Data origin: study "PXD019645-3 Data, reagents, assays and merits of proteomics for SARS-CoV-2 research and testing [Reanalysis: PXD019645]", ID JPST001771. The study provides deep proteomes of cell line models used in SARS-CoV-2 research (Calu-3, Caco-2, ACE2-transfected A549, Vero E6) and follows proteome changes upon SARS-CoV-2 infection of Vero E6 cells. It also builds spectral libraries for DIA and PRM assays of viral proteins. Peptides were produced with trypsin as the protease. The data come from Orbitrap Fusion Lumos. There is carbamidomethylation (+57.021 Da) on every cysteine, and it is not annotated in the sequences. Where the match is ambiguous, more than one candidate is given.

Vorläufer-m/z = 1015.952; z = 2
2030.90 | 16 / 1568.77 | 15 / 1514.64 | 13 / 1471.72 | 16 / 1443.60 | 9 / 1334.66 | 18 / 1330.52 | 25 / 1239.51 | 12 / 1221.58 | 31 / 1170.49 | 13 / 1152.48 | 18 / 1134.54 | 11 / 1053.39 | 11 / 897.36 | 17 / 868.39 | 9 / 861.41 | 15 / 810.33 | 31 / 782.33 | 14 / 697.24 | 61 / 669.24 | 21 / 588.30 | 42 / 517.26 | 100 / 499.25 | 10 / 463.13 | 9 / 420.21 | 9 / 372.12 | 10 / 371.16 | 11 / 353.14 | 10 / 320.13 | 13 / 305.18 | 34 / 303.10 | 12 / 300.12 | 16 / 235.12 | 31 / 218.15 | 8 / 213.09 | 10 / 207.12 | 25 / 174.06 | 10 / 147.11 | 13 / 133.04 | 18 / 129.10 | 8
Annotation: [(147.11, "y1"), (218.15, "y2"), (305.18, "y3"), (420.21, "y4"), (517.26, "y5"), (588.30, "y6"), (861.41, "y8"), (1134.54, "y11"), (1221.58, "y12"), (1334.66, "y13"), (1471.72, "y14"), (1568.77, "y15"), (174.06, "b1"), (303.10, "b2"), (463.13, "b3"), (697.24, "b5"), (810.33, "b6"), (897.36, "b7"), (1170.49, "b10"), (1330.52, "b11"), (1443.60, "b12"), (1514.64, "b13"), (129.10, "y1-H2O"), (499.25, "y5-H2O"), (1152.48, "b10-H2O"), (669.24, "a5"), (782.33, "a6"), (2030.90, "parent"), (207.12, "internal PH-CO"), (213.09, "internal PD"), (235.12, "internal PH"), (300.12, "internal PDS"), (371.16, "internal APDS"), (133.04, "immonium C(cam)")]
Rank 1: [Acetyl]-MECPHLSSSVCIAPDSAK - secure
Modified residues: acetylation on the N-terminus | Formula: C83H135N23O30S3 | Share of listed intensity explained: 92% | Bonds covered: 15 of 17 | Stretches of unproven order: S8-V10